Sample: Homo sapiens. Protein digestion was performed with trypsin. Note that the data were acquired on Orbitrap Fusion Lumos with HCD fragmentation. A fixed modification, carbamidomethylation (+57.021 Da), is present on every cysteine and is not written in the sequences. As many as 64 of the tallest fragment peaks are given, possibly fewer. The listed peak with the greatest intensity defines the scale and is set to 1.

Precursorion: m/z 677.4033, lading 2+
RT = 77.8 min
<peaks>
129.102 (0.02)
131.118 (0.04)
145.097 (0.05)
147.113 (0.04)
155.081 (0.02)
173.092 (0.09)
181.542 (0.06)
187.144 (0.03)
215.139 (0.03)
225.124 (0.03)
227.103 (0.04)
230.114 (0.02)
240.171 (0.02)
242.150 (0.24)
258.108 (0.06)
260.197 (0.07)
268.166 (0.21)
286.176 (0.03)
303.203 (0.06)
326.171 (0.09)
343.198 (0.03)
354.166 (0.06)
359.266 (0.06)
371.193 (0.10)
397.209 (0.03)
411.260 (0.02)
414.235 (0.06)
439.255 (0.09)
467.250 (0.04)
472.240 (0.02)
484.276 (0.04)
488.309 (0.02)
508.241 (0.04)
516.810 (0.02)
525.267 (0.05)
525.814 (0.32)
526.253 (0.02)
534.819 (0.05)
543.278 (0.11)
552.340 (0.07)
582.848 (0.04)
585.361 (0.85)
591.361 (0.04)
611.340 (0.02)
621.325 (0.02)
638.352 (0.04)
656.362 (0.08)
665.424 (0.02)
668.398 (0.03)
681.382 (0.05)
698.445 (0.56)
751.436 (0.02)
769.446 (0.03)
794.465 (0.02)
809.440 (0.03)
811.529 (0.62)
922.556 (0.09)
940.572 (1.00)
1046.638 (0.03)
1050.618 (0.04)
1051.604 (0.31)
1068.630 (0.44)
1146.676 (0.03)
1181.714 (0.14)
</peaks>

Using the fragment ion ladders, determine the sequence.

The precursor appears at m/z 677.4033 with charge 2+; its neutral mass is 1352.792 Da.

The y series goes from the C-terminus, and its starting value is water plus a proton (19.018):
y1 147.113: +128.095 = K
y2 260.197: +113.084 = L/I
y3 359.266: +99.069 = V
y4 488.309: +129.043 = E
y5 585.361: +97.052 = P
y6 698.445: +113.084 = L/I
y7 811.529: +113.084 = L/I
y8 940.572: +129.043 = E
y9 1068.630: +128.058 = Q
y10 1181.714: +113.084 = L/I
From the last y ion to the whole peptide (MH+): 172.09 = possibly A + T

From a start of one proton (1.007), the b ions read from the N-terminal end:
b2 173.092: +172.085 = possibly A + T
b3 286.176: +113.084 = L/I
b4 414.235: +128.059 = Q
b5 543.278: +129.043 = E
b6 656.362: +113.084 = L/I
b7 769.446: +113.084 = L/I

Putting the steps together: <172.085>LQELLPEVLK. This is not a full sequence. L is written for L/I.

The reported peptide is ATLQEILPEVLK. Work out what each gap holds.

172.085 Da is AT, whose residues add up to 172.085.
Whole peptide: calculated 1352.792 Da, measured 1352.792.

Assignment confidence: secure, 99%
Annotated peaks:
940.572	y8
585.361	y5
811.529	y7
698.445	y6
1068.630	y9
525.814	y9-18^2
1051.604	y9-17
242.150	int. LQ
268.166	b3-18
1181.714	y10
543.278	b5
371.193	int. LQE
326.171	int. PEV
173.092	b2
922.556	y8-18
439.255	int. LPEV
656.362	b6
260.197	y2
258.108	int. QE
359.266	y3
414.235	b4
145.097	a2
534.819	y9^2
525.267	b5-18
638.352	b6-18
147.113	y1
1050.618	y9-18
227.103	int. PE
591.361	y10^2
582.848	y10-17^2
484.276	int. LQEI
343.198	int. TLQ
187.144	int. TL-28
286.176	b3
215.139	int. TL
769.446	b7
397.209	b4-17
668.398	p-18^2
751.436	b7-18
155.081	b2-18
129.102	y1-18
230.114	int. QE-28
472.240	int. TLQE
526.253	b5-17
488.309	y4